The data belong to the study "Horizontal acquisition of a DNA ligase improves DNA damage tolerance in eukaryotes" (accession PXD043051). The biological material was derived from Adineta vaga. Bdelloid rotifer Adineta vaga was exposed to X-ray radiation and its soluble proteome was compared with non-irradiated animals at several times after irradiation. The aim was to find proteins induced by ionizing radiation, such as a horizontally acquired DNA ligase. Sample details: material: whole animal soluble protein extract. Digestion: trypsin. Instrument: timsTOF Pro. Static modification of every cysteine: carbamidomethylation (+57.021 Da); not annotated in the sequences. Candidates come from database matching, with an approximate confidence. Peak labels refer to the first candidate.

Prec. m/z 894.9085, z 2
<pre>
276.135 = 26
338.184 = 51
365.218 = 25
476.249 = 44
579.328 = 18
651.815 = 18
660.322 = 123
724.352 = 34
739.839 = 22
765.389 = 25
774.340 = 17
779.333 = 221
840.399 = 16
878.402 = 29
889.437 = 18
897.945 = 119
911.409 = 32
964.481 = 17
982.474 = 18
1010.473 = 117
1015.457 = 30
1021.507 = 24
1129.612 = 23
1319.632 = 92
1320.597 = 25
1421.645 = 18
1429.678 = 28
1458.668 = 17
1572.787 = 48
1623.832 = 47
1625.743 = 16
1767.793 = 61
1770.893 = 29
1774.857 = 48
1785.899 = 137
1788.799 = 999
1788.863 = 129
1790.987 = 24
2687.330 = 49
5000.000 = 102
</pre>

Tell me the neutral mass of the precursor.
It comes to 1787.802 Da, via (m/z − 1.00728) × 2.

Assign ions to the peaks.
338.184,y2
739.839,y14++
774.340,b7
779.333,y7
878.402,y8
911.409,b8
982.474,a9
1010.473,b9
1015.457,y9
1320.597,y12
1421.645,y13
1625.743,y15
1788.799,prec

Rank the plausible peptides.
YFGTGFTHVPGGDDYR
Estimated probability: 0.99
Alternatives: nothing close

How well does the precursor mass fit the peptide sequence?
The calculated m/z is 894.9025, so the error is +6.8 ppm.

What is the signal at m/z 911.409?
The signal at m/z 911.409 corresponds to b8, namely the first 8 residues (YFGTGFTH), charge 1+.

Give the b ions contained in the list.
b7, b8 and b9.